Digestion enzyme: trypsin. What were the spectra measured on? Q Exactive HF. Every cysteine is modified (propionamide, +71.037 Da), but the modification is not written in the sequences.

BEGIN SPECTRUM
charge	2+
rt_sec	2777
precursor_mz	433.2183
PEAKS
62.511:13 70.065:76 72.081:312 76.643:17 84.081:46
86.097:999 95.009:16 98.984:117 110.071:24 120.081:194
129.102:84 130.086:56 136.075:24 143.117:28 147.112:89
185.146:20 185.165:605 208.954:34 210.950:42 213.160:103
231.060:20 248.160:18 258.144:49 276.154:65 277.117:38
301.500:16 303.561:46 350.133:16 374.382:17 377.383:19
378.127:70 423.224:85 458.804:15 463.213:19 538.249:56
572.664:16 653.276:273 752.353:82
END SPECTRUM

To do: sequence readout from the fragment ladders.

Precursor: m/z 433.2183; charge: 2+; neutral mass: 864.422 Da.

The y ladder begins at 19.018 (water plus a proton) and is read from the C-terminus:
y1 147.112: +128.094 = K
y2 276.154: +129.042 = E
y3 423.224: +147.070 = F
y4 538.249: +115.025 = D
y5 653.276: +115.027 = D
End of the y ladder to MH+: 212.15 = a gap that could be L/I + V

Sequence with mass gaps: <212.15>DDFEK.

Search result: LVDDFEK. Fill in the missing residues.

The gap of 212.15 is LV, calculated 212.152.
Calculated mass 864.423 Da; observed 864.422 Da.

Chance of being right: 99%
Ion assignments:
- imm. V, 72.081
- imm. K-17, 84.081
- imm. L/I, 86.097
- imm. F, 120.081
- y(1)-18, 129.102
- y(1)-17, 130.086
- y(1), 147.112
- a(2), 185.165
- b(2), 213.160
- int DD, 231.060
- y(2)-18, 258.144
- y(2), 276.154
- int FE, 277.117
- int DDF, 378.127
- y(3), 423.224
- y(4), 538.249
- y(5), 653.276